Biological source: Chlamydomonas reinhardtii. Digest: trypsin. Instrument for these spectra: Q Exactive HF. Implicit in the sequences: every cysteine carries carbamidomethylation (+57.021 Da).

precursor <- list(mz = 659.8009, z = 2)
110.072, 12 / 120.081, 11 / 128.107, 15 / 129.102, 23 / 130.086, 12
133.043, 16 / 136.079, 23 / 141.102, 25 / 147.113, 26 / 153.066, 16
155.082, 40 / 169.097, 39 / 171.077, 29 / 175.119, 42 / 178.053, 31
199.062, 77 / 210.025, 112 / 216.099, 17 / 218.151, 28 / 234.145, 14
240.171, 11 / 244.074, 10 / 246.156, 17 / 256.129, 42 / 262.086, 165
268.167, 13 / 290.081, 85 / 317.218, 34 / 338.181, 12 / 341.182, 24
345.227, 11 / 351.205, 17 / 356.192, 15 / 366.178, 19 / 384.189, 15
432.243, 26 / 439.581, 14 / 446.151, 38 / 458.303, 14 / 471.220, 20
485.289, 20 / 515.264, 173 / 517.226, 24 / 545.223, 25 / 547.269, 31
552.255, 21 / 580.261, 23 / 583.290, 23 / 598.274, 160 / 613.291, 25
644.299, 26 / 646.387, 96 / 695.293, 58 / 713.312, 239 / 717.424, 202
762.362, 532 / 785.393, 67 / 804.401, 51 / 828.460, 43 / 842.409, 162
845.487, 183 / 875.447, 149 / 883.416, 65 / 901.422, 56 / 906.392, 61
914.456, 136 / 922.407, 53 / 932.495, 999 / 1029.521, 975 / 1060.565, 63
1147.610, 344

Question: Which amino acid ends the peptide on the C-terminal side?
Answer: K, lysine.

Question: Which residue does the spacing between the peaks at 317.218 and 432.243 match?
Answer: Delta = 115.025; match: aspartate (D) (residue mass 115.027).

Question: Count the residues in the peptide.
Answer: Residue count: 12.

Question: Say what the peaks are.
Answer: 129.10 [y1-H2O], 130.09 [y1-NH3], 133.04 [a1], 147.11 [y1], 218.15 [y2], 262.09 [a2], 268.17 [internal-PGI], 290.08 [b2], 317.22 [y3], 432.24 [y4], 446.15 [internal-TNDD], 515.26 [y10²⁺], 547.27 [y5], 762.36 [y7], 875.45 [y8], 914.46 [y9-H2O], 1029.52 [y10]

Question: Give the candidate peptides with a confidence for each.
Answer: CEPGITNDDVAK
Match confidence: 99%
Alternatives: none